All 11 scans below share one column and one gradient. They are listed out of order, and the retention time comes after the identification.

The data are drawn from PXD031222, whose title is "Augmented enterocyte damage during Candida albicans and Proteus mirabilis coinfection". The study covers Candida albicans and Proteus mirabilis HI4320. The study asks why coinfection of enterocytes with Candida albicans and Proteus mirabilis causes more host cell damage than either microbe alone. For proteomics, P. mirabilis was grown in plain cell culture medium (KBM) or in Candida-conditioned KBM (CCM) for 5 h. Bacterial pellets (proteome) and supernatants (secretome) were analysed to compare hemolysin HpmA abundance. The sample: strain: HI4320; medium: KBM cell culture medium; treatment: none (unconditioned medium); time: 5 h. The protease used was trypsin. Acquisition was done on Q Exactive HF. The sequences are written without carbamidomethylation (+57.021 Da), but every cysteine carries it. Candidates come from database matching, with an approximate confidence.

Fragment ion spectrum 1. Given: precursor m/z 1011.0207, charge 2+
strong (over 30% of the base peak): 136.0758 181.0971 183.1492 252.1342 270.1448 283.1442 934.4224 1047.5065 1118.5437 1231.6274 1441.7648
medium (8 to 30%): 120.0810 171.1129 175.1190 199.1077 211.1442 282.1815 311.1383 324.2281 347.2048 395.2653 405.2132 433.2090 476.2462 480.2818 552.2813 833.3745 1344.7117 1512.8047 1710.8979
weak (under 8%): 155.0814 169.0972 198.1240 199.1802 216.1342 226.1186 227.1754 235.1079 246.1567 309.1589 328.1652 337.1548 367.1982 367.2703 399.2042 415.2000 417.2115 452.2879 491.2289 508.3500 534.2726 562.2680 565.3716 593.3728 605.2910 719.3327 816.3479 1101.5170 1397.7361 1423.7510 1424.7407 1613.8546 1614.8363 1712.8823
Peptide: YFPTAPILALTNNEETAR (confidence 0.99)
Fragment annotation: immonium F 120.0810; immonium Y 136.0758; internal-AP 169.0972; internal-PT-CO 171.1129; y1 175.1190; internal-PT-H2O 181.0971; internal-PI-CO 183.1492; internal-PT 199.1077; internal-IL-CO 199.1802; internal-PI 211.1442; internal-IL 227.1754; y2 246.1567; internal-PTA-H2O 252.1342; internal-PTA 270.1448; internal-API 282.1815; a2 283.1442; b2 311.1383; internal-PIL 324.2281; y3 347.2048; internal-PTAP 367.1982; internal-APIL 395.2653; internal-FPTA 417.2115; y4 476.2462; internal-PTAPI 480.2818; b4-H2O 491.2289; internal-PILAL 508.3500; b5-H2O 562.2680; y5 605.2910; y6 719.3327; y7-NH3 816.3479; y7 833.3745; y8 934.4224; y9 1047.5065; y10-NH3 1101.5170; y10 1118.5437; y11 1231.6274; y12 1344.7117; y13-H2O 1423.7510; y13-NH3 1424.7407; y13 1441.7648; y14 1512.8047; y15 1613.8546; y16 1710.8979
RT (min): 147.7

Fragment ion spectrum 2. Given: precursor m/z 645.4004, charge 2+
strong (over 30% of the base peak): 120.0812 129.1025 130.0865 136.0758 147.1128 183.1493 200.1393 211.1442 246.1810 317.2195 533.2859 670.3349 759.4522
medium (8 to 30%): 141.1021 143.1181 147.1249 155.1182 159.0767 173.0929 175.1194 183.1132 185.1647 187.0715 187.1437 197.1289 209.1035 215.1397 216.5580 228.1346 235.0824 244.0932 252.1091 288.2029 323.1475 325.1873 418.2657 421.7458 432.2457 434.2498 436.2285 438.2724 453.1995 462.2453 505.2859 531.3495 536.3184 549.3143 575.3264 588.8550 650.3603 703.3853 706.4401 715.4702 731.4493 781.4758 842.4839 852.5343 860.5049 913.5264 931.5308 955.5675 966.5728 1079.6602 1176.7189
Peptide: IPINHALLTAVK (confidence 0.99)
Fragment annotation: y1-H2O 129.1025; y1-NH3 130.0865; y1 147.1128; internal-TA 173.0929; a2 183.1493; internal-LT-CO 187.1437; internal-LT-H2O 197.1289; internal-IN-CO 200.1393; internal-HA 209.1035; b2 211.1442; internal-LT 215.1397; internal-IN 228.1346; y2 246.1810; internal-NH 252.1091; y3 317.2195; internal-NHA 323.1475; internal-PIN 325.1873; y4 418.2657; internal-INHA 436.2285; b4 438.2724; internal-PINH 462.2453; y5 531.3495; internal-PINHA 533.2859; b5 575.3264; y11++ 588.8550; y7 715.4702; b7 759.4522; y8 852.5343; b9-H2O 955.5675; y9 966.5728; y10 1079.6602; y11 1176.7189
RT (min): 59.8

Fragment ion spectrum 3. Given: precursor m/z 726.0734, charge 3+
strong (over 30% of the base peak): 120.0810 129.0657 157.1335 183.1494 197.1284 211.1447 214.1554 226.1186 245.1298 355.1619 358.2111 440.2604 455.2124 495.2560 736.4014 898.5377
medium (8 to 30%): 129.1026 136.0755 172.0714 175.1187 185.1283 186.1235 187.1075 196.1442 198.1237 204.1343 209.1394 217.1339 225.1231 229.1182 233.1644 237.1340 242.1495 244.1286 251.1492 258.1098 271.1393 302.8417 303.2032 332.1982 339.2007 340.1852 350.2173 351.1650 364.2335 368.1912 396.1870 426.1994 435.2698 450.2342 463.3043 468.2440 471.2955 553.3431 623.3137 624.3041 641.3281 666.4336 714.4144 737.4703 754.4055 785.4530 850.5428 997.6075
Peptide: QIGNVELPQEAFLAILHVGK (confidence 0.99)
Fragment annotation: immonium F 120.0810; y1-H2O 129.1026; y2-H2O 186.1235; y2-NH3 187.1075; y2 204.1343; a2 214.1554; b2-NH3 225.1231; b2 242.1495; internal-GNV 271.1393; y3 303.2032; internal-AFL 332.1982; internal-LPQ 339.2007; internal-ELP 340.1852; internal-LHV 350.2173; internal-PQE 355.1619; internal-ILH 364.2335; b4-NH3 396.1870; internal-PQEA 426.1994; internal-AILH 435.2698; y4 440.2604; internal-ILHV 463.3043; internal-ELPQ 468.2440; b5-NH3 495.2560; y5 553.3431; b6-H2O 623.3137; b6-NH3 624.3041; b6 641.3281; y6 666.4336; b7-H2O 736.4014; y7 737.4703; b7 754.4055; y8 850.5428; y9 997.6075
RT (min): 164.3

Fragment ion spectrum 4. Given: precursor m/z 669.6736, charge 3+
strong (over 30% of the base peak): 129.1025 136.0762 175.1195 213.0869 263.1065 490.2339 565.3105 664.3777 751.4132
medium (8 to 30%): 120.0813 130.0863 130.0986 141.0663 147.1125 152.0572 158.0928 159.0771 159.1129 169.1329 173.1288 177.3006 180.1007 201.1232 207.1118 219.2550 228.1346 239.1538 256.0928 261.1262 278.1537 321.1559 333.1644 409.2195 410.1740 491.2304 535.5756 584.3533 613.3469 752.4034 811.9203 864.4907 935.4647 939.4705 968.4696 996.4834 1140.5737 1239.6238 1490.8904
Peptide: GTLNARPDNGM[+15.9949]LSVGVAYR (confidence 0.99)
Fragment annotation: immonium Y 136.0762; b2-H2O 141.0663; y1-NH3 158.0928; b2 159.0771; internal-LS-CO 173.1288; y1 175.1195; internal-LS 201.1232; internal-PD 213.0869; internal-LN 228.1346; internal-M[+15.9949]L 261.1262; y2-NH3 321.1559; y3 409.2195; b10-NH3++ 490.2339; y5 565.3105; b6 613.3469; y6 664.3777; y7 751.4132; y8 864.4907; b9 939.4705; b10 996.4834
RT (min): 62.9

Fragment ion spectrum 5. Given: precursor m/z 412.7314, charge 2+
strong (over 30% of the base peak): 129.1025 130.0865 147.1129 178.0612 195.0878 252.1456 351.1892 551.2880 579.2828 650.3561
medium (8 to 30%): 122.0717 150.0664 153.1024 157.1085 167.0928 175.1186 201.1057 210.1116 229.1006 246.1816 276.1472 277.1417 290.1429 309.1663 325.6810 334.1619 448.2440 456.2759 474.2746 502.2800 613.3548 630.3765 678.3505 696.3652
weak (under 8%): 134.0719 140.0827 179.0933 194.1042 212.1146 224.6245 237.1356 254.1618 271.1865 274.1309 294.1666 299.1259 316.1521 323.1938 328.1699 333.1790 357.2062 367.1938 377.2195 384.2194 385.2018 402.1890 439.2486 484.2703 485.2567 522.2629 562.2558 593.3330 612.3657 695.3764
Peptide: GHRPMVK (confidence 0.99)
Fragment annotation: y1-H2O 129.1025; y1-NH3 130.0865; y1 147.1129; a2 167.0928; b2 195.0878; internal-PM-CO 201.1057; b4++ 224.6245; internal-PM 229.1006; y2 246.1816; internal-RP 254.1618; b5++ 290.1429; internal-HR 294.1666; a3 323.1938; internal-PMV 328.1699; b3-H2O 333.1790; b3-NH3 334.1619; b3 351.1892; y3 377.2195; y6++ 384.2194; internal-RPM 385.2018; b4 448.2440; y4 474.2746; internal-RPMV 484.2703; internal-HRPM 522.2629; a5 551.2880; b5-NH3 562.2558; b5 579.2828; y5-NH3 613.3548; y5 630.3765; a6 650.3561; b6 678.3505
RT (min): 14.0

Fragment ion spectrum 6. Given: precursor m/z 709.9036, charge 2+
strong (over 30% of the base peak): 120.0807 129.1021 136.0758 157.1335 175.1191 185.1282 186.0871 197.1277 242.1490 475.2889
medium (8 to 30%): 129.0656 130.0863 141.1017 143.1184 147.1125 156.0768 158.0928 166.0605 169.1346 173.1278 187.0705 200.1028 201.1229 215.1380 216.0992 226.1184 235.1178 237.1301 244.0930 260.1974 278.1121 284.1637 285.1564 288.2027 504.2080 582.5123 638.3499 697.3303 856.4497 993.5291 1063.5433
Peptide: AGLLANQLYSQIK (confidence 0.99)
Fragment annotation: b2 129.0656; y1-H2O 129.1021; y1-NH3 130.0863; immonium Y 136.0758; y1 147.1125; b3 242.1490; y2 260.1974; y4 475.2889; y5 638.3499; y8 993.5291
RT (min): 96.8

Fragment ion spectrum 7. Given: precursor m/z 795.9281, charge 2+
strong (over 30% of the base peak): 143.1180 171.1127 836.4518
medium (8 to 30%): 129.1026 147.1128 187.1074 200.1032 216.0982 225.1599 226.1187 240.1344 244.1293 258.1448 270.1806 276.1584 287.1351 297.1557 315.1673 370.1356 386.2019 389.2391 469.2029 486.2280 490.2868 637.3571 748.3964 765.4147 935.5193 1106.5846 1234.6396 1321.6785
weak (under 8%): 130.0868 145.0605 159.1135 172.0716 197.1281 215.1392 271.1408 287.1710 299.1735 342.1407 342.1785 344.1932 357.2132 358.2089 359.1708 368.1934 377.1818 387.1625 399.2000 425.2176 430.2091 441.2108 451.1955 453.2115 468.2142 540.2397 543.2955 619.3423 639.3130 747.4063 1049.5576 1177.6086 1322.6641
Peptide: VAVSGAGNVAQFTIEK (confidence 0.99)
Fragment annotation: y1-H2O 129.1026; y1-NH3 130.0868; a2 143.1180; internal-SG 145.0605; y1 147.1128; internal-VS-CO 159.1135; b2 171.1127; internal-GN 172.0716; internal-VS 187.1074; internal-TI-H2O 197.1281; internal-AQ 200.1032; internal-TI 215.1392; internal-SGA 216.0982; internal-VSG-H2O 226.1187; internal-VSG 244.1293; y2-H2O 258.1448; b3 270.1806; internal-GNV 271.1408; y2 276.1584; internal-VAQ 299.1735; internal-AVSG 315.1673; internal-AGNV 342.1785; b4 357.2132; internal-QFT-H2O 359.1708; internal-QFT 377.1818; y3 389.2391; y4 490.2868; y5-H2O 619.3423; y5 637.3571; b8-NH3 639.3130; y6-H2O 747.4063; y6 765.4147; y7 836.4518; y8 935.5193; y9 1049.5576; y10 1106.5846; y12 1234.6396; y13 1321.6785
RT (min): 75.7

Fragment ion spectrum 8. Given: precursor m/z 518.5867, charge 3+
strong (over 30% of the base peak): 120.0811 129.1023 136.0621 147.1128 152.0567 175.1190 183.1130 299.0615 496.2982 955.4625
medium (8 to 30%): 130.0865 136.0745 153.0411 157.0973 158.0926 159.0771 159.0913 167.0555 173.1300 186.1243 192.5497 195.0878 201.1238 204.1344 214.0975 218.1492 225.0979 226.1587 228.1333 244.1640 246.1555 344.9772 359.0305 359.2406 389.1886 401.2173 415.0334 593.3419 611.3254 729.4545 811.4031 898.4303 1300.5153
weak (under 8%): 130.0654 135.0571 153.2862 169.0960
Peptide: LNFSHGSAEDHLAR (confidence 0.99)
Fragment annotation: immonium F 120.0811; y1-NH3 158.0926; y1 175.1190; b2 228.1333; y2 246.1555; y3 359.2406; y4 496.2982; y5 611.3254; y7 811.4031; y8 898.4303; y9 955.4625
RT (min): 29.9

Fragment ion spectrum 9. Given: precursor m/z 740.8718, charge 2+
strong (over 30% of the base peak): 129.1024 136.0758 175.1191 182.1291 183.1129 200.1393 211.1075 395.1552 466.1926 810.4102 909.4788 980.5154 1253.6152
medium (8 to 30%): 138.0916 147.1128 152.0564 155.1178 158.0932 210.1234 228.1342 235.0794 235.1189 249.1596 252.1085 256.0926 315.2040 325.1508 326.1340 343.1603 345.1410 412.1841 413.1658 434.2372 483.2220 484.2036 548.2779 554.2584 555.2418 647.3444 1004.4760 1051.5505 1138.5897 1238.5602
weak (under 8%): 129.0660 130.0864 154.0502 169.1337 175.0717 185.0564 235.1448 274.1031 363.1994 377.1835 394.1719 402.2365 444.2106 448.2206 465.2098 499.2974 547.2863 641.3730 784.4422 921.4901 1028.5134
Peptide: QVDSAAVYVNASTR (confidence 0.99)
Fragment annotation: immonium Y 136.0758; y1-NH3 158.0932; y1 175.1191; a2 200.1393; b2-H2O 210.1234; b2-NH3 211.1075; b2 228.1342; internal-DSA-H2O 256.0926; internal-DSA 274.1031; b3-H2O 325.1508; b3-NH3 326.1340; b3 343.1603; internal-DSAA 345.1410; y3 363.1994; internal-YVN 377.1835; b4-H2O 412.1841; b4-NH3 413.1658; y4 434.2372; internal-YVNA 448.2206; b5-H2O 483.2220; b5-NH3 484.2036; y5 548.2779; b6-H2O 554.2584; b6-NH3 555.2418; y6 647.3444; y7 810.4102; y8 909.4788; y9 980.5154; y10 1051.5505; y11 1138.5897; y12 1253.6152
RT (min): 44.2

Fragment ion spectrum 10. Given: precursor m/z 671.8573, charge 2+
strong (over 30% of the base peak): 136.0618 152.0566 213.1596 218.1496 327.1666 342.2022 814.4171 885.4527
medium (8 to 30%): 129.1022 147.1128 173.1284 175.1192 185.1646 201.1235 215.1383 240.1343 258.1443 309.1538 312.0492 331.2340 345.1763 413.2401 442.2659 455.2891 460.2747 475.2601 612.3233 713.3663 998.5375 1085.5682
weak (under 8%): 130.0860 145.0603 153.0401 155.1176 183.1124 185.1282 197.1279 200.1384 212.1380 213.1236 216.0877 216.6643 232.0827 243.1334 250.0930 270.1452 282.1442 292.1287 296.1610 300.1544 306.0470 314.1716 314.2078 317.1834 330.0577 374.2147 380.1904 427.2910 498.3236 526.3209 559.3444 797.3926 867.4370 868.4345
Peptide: GSLSIATTHTQAR (confidence 0.99)
Fragment annotation: b2 145.0603; y1 175.1192; b3-H2O 240.1343; b3 258.1443; internal-LSI 314.2078; a4 317.1834; b4-H2O 327.1666; b4 345.1763; y3 374.2147; y4 475.2601; y5 612.3233; y6 713.3663; y7-NH3 797.3926; y7 814.4171; y8-H2O 867.4370; y8-NH3 868.4345; y8 885.4527; y9 998.5375; y10 1085.5682
RT (min): 24.2

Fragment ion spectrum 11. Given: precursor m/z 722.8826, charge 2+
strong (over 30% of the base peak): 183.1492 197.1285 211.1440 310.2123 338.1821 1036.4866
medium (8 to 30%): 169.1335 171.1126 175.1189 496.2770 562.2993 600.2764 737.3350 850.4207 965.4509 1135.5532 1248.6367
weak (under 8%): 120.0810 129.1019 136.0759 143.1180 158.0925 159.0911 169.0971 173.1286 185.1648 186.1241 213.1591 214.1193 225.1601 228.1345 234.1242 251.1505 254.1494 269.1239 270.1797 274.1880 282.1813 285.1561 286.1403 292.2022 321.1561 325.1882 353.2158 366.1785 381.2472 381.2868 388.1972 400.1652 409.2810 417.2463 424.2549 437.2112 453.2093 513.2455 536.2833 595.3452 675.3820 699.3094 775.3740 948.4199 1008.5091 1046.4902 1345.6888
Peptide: VPLVADIHFDYR (confidence 0.99)
Fragment annotation: immonium F 120.0810; immonium Y 136.0759; internal-VA-CO 143.1180; y1-NH3 158.0925; a2 169.1335; internal-VA 171.1126; y1 175.1189; internal-PL-CO 183.1492; internal-LV-CO 185.1648; b2 197.1285; internal-PL 211.1440; internal-LV 213.1591; internal-IH 251.1505; internal-VAD 286.1403; b3-H2O 292.2022; b3 310.2123; y2-NH3 321.1561; y2 338.1821; internal-DIH 366.1785; internal-PLVA 381.2472; a4 381.2868; b4 409.2810; internal-ADIH 437.2112; y3 453.2093; internal-PLVAD 496.2770; internal-DIHF 513.2455; b6 595.3452; y4 600.2764; y5 737.3350; y6 850.4207; y7-NH3 948.4199; y7 965.4509; y8 1036.4866; y9 1135.5532; y10 1248.6367; y11 1345.6888
Likely co-fragmented peptide: NVALVGDGWDLER, 2+, precursor 722.36. Ions: b2 214.1193; b3 285.1561; y3 417.2463; y6 775.3740; y9 1046.4902
RT (min): 109.9